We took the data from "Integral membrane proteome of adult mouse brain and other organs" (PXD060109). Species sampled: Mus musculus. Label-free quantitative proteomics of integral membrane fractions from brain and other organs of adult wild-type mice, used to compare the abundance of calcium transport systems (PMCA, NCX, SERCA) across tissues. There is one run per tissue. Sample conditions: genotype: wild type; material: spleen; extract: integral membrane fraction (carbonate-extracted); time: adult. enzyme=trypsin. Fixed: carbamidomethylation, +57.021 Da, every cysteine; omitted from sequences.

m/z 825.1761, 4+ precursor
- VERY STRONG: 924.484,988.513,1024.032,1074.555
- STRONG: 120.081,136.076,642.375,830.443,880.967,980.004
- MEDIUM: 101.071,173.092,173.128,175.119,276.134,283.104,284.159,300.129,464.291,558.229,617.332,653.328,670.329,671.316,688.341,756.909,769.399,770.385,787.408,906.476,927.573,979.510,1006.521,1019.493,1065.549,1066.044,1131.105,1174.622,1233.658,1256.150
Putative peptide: NGQGFALVYSITAQSTFNDLQDLREQILR, confident
PTMs: none
Chemical formula: C145H229N41O47
Calculated mass: 3296.6790 Da
Matched intensity: 92%
Backbone bonds with an ion: 15 of 28
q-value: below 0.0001
Measured neutral mass: 3296.675 Da
Residues whose order the peaks leave open: N1-Q3, G4-L7, N18-D19, L20-D22, L23-L28
Matched peaks:
175.119 y1 +R
927.573 y7
464.291 y7^2
642.375 y10^2 +LQD
756.909 y12^2 +ND
830.443 y13^2 +F
880.967 y14^2 +T
924.484 y15^2 +S
988.513 y16^2 +Q
1024.032 y17^2 +A
1074.555 y18^2 +T
1131.105 y19^2 +I
1174.622 y20^2 +S
1256.150 y21^2 +Y
300.129 b3 +NGQ
688.341 b7
787.408 b8 +V
979.510 y16-18^2
980.004 y16-17^2
1065.549 y18-18^2
1066.044 y18-17^2
283.104 b3-17
558.229 b6-17
670.329 b7-18
671.316 b7-17
769.399 b8-18
770.385 b8-17
1019.493 b10-18
173.092 internal TA
276.134 internal GFA
101.071 imm(Q)
120.081 imm(F)
136.076 imm(Y)